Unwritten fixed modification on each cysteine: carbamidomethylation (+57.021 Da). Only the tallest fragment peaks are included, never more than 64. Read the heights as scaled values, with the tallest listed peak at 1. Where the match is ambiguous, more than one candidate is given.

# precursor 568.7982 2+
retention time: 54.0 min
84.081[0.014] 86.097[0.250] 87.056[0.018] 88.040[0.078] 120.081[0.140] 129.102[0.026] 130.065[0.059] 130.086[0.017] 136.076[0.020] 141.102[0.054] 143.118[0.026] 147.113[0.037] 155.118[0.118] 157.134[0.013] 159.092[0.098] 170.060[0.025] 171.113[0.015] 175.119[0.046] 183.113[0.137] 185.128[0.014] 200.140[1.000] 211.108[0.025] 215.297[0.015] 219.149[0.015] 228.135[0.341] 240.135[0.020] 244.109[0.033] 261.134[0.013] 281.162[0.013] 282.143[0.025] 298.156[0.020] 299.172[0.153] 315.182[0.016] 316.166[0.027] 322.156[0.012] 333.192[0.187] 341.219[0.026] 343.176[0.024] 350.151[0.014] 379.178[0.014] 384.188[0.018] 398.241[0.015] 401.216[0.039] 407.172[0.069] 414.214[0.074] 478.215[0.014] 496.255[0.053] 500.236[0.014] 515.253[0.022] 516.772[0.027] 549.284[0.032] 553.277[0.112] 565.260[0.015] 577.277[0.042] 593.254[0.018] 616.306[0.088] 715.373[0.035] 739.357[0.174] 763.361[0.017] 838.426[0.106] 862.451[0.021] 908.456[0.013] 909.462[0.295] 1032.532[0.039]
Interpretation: NIAVWGYWK (confidence 0.99)
Chemical formula: C57H77N13O12
Matched intensity: 73%
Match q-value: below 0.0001
Protein match: Halogenase (FRAAL4634, Q0RGW0)
Organism: Frankia alni
Precursor neutral mass: 1135.582 Da
Stretches of unproven order: N1-I2
Identified fragments: a2 = 200.140, b2 = 228.135, y7 = 909.462, Imm-L/I = 86.097, y2 = 333.192, y5 = 739.357, b3 = 299.172, y4 = 553.277, y6 = 838.426, Imm-W = 159.092, internal AVWG = 414.214, internal WGY = 407.172, y3 = 496.255, y1 = 147.113, internal WG = 244.109, y2-NH3 = 316.166, y1-H2O = 129.102, internal AV-CO = 143.118, b3-NH3 = 282.143, b2-NH3 = 211.108, internal VWG = 343.176, Imm-Y = 136.076, internal WGYW = 593.254, a1 = 87.056, y1-NH3 = 130.086, y2-H2O = 315.182, internal AV = 171.113, b4 = 398.241, internal IA = 185.128, internal YW = 350.151, Imm-K-NH3 = 84.081, internal IA-CO = 157.134, b3-H2O = 281.162, internal YW-CO = 322.156
Likely also present: VQLVGDDLFVTNPER (3+), giving y1 = 175.119, b3 = 341.219, y3 = 401.216, y5 = 616.306, y6 = 715.373

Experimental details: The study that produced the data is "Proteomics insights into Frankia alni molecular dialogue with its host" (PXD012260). The sample is from Frankia alni ACN14a. Conditions of this sample: strain: ACN14a. For digestion, trypsin was used. Note that the instrument was Q Exactive.